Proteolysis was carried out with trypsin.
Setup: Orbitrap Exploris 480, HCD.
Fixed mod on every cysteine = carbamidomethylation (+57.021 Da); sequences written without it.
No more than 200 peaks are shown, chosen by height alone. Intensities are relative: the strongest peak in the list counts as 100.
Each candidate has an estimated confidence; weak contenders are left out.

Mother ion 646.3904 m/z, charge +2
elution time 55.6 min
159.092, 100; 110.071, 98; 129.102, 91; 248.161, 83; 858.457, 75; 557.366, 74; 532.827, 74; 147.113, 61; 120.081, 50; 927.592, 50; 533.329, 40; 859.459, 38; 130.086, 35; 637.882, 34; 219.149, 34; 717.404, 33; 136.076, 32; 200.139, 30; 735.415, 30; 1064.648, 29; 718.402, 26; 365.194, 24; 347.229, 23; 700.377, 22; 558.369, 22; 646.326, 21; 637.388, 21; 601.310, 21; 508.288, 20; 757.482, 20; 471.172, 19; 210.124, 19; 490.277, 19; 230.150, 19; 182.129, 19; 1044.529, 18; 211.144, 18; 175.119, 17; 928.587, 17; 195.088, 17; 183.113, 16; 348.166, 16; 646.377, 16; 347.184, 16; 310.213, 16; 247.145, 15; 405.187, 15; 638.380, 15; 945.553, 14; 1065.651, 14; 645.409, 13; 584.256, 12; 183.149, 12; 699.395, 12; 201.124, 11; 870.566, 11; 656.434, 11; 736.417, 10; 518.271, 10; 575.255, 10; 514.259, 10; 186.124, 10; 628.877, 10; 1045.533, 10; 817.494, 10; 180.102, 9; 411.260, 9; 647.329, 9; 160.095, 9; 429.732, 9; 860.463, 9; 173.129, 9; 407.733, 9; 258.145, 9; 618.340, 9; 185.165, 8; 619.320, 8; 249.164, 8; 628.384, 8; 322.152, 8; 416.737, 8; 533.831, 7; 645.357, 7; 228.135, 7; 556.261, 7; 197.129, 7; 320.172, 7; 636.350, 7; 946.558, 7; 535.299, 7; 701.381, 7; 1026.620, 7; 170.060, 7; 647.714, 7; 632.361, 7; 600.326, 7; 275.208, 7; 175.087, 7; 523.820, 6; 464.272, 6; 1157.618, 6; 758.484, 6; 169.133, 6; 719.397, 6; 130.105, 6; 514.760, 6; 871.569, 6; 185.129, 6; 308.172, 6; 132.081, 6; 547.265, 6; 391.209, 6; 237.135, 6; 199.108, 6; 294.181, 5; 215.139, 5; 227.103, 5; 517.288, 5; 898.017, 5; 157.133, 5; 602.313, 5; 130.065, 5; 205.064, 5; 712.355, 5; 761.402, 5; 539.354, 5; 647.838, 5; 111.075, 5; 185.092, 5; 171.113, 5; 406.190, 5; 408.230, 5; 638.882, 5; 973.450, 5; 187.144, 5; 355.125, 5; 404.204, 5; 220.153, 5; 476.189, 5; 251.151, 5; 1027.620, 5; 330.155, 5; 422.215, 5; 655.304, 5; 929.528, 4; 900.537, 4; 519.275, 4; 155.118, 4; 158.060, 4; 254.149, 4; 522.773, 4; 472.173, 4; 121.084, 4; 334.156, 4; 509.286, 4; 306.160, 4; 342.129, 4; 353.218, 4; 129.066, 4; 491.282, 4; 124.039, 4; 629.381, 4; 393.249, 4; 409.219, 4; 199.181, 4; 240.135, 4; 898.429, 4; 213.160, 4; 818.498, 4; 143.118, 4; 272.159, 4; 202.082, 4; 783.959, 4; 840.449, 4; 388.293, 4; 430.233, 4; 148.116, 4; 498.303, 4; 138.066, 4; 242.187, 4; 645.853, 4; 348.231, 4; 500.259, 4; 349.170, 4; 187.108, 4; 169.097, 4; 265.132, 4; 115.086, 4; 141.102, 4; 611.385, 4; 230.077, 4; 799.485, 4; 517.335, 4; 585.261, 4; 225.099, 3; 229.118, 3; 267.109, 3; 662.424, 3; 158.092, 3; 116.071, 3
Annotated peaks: y1 = 147.113, y2 = 248.161, y3 = 347.229, y5 = 557.366, y6 = 656.434, y7 = 757.482, y8 = 870.566, y9 = 927.592, y10 = 1064.648, y10++ = 532.827, b2 = 228.135, b3 = 365.194, b4 = 422.215, b5 = 535.299, b6 = 636.350, b7 = 735.415, b8++ = 416.737, b9 = 945.553, y1-H2O = 129.102, y1-NH3 = 130.086, y2-H2O = 230.150, y5-H2O = 539.354, y10-H2O++ = 523.820, b2-H2O = 210.124, b3-H2O = 347.184, b3-NH3 = 348.166, b4-H2O = 404.204, b4-NH3 = 405.187, b5-H2O = 517.288, b5-NH3 = 518.271, b6-H2O = 618.340, b6-NH3 = 619.320, b7-H2O = 717.404, b8-H2O++ = 407.733, b9-H2O++ = 464.272, a2 = 200.139, p-H2O++ = 637.388, p-NH3++ = 637.882, internal GL-CO = 143.118, internal VP-CO = 169.133, internal GL = 171.113, internal TV-CO = 173.129, internal TV-H2O = 183.113, internal PL-CO = 183.149, internal LV-CO = 185.165, internal LT-CO = 187.144, internal HG = 195.088, internal VP = 197.129, internal TV = 201.124, internal PL = 211.144, internal LV = 213.160, internal LT = 215.139, internal VH = 237.135, internal GLT-H2O = 254.149, internal GLT = 272.159, internal HGL = 308.172, internal VPL = 310.213, internal HGLT = 409.219, internal LTVP = 411.260, Imm-H = 110.071, Imm-H 13C = 111.075, y1-H2O 13C = 130.105, y1 13C = 148.116, y2 13C = 249.164, y3 13C = 348.231, b3-NH3 13C = 349.170, b4-NH3 13C = 406.190, b8-H2O++ 13C = 408.230, b5-NH3 13C = 519.275, y10++ 13C = 533.329, y10++ 13C2 = 533.831, y5 13C = 558.369, p-NH3++ 13C = 638.380, p-NH3++ 13C2 = 638.882, b7-H2O 13C = 718.402, b7 13C = 736.417, y7 13C = 758.484, y8 13C = 871.569, b9 13C = 946.558, y10 13C = 1065.651
Call: QVHGLTVPLVTK
Estimated confidence: 0.99
Molecular formula: C59H102N16O16
Calculated mass: 1290.7660 Da
Mass error: +0.2 ppm
Bonds covered: 10 of 11